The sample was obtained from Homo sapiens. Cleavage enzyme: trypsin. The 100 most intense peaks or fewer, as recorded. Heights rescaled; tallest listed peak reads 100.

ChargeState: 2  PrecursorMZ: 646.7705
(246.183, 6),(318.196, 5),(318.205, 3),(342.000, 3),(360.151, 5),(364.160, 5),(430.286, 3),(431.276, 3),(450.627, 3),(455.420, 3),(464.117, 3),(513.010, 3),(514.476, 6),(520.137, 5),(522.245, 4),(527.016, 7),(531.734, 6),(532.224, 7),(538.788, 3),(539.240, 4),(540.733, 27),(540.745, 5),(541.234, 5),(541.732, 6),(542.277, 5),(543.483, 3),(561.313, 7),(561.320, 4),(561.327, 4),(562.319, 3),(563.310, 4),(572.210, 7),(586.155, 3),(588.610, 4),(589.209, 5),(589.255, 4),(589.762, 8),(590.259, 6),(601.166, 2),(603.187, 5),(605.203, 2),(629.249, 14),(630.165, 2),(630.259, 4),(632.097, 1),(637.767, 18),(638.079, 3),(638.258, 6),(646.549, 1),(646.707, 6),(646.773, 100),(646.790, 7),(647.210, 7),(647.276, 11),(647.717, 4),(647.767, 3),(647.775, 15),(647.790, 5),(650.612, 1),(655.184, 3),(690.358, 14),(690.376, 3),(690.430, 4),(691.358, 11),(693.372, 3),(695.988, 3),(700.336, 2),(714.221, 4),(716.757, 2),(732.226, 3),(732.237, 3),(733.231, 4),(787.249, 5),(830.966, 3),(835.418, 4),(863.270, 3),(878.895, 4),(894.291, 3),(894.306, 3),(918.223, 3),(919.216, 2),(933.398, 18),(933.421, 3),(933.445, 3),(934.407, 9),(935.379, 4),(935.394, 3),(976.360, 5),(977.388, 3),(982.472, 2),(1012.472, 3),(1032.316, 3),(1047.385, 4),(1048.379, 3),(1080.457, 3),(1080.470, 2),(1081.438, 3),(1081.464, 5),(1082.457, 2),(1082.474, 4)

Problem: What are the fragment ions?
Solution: b3 = 360.151, y8-18(2+) = 531.734, y8-17(2+) = 532.224, y8(2+) = 540.733, y8(2+)+i = 541.234, y8(2+)+2i = 541.732, y5 = 561.320, y5+i = 562.319, y9(2+) = 589.255, b4 = 603.187, precursor-18(2+) = 637.767, precursor-17(2+) = 638.258, precursor(2+) = 646.773, precursor(2+)+i = 647.276, precursor(2+)+2i = 647.775, y6 = 690.358, y6+i = 691.358, b5-18 = 714.221, b5 = 732.226, b6 = 863.270, y7 = 933.398, y7+i = 934.407, b7 = 976.360, b8 = 1047.385, y8 = 1080.457

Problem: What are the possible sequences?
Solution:
1. DPFY(+79.97)EMLAAR (99%)

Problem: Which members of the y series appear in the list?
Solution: y5, y6, y7, y8 and y9.